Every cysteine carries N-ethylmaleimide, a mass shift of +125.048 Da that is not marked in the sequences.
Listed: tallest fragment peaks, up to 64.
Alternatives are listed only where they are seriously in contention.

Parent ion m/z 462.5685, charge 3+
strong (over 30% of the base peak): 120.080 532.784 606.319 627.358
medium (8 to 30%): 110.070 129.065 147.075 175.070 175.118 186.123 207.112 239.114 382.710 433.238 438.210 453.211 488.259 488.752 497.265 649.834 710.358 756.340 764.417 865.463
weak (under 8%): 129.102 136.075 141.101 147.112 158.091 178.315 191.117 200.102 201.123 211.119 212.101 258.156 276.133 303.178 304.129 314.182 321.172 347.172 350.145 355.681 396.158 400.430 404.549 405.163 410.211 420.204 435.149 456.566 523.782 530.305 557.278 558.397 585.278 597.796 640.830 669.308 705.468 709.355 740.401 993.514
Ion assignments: 175.118 is y1 +R; 303.178 is y2 +Q; 530.305 is y4 +NL; 627.358 is y5 +P; 314.182 is y5²⁺; 764.417 is y6 +H; 382.710 is y6²⁺; 865.463 is y7 +T; 433.238 is y7²⁺; 993.514 is y8 +Q; 497.265 is y8²⁺; 532.784 is y9²⁺ +A; 606.319 is y10²⁺ +F; 404.549 is y10³⁺; 649.834 is y11²⁺ +S; 175.070 is b2 +SS; 158.091 is y1-NH3; 488.259 is y8-H2O²⁺; 488.752 is y8-NH3²⁺; 523.782 is y9-H2O²⁺; 640.830 is y11-H2O²⁺; 304.129 is b3-H2O; 147.075 is a2; 456.566 is prec-H2O³⁺; 200.102 is internal AQ; 211.119 is internal TH-CO; 212.101 is internal PN; 239.114 is internal TH; 347.172 is internal FAQ; 438.210 is internal AQTH; 110.070 is imm(H); 120.080 is imm(F)
Peptide call: SSFAQTHPNLQR (0.99)
Modified residues: none; Chemical formula: C59H92N20O19; Share of listed intensity explained: 75%; Cleavages seen: 10 of 11; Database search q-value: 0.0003; Precursor neutral mass: 1384.684 Da

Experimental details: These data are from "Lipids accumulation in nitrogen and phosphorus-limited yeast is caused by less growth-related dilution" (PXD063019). Organisms in this study: Yarrowia lipolytica and Rhodotorula toruloides. Proteins were cut into peptides with trypsin. Frag. method: HCD.